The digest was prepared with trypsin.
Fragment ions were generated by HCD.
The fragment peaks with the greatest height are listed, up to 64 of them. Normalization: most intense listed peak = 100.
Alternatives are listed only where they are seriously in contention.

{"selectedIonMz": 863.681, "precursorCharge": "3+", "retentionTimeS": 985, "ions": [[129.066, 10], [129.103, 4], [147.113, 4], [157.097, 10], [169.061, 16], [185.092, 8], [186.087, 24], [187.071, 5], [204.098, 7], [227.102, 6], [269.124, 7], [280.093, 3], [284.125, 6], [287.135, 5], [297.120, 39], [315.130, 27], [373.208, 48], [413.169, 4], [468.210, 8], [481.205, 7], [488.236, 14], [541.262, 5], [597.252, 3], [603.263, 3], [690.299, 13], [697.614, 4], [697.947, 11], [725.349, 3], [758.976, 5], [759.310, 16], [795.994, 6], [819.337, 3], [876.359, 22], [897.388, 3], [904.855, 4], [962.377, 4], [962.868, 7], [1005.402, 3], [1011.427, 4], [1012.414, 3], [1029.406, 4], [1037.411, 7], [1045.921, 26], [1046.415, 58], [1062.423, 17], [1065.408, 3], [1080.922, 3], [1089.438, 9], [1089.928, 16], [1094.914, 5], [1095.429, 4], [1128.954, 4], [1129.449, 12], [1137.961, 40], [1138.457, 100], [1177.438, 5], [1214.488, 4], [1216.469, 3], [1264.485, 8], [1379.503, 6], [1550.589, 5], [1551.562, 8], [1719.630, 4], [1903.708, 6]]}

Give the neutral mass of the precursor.
2588.021 Da; that is (m/z − 1.00728) times 3.

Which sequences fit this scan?
EGQPSPADEKGNDSDGEGESDDPEK
Reliability: 0.99
Not ruled out: none

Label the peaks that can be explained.
147.11 -> y1, 373.21 -> y3, 488.24 -> y4, 603.26 -> y5, 690.30 -> y6, 819.34 -> y7, 876.36 -> y8, 1005.40 -> y9, 1062.42 -> y10, 1264.49 -> y12, 1379.50 -> y13, 1045.92 -> y20^2, 1089.44 -> y21^2, 1137.96 -> y22^2, 758.98 -> y22^3, 187.07 -> b2, 315.13 -> b3, 129.10 -> y1-H2O, 1037.41 -> y20-NH3^2, 1080.92 -> y21-NH3^2, 1128.95 -> y22-H2O^2, 1129.45 -> y22-NH3^2, 169.06 -> b2-H2O, 297.12 -> b3-H2O, 481.21 -> b5-H2O, 597.25 -> b12-NH3^2, 287.14 -> a3, 157.10 -> int PS-CO, 185.09 -> int PS, 186.09 -> int GQ, 227.10 -> int PE, 284.13 -> int PAD, 413.17 -> int PADE, 468.21 -> int PSPAD, 541.26 -> int PADEK, 1046.42 -> y20^2+i, 1138.46 -> y22^2+i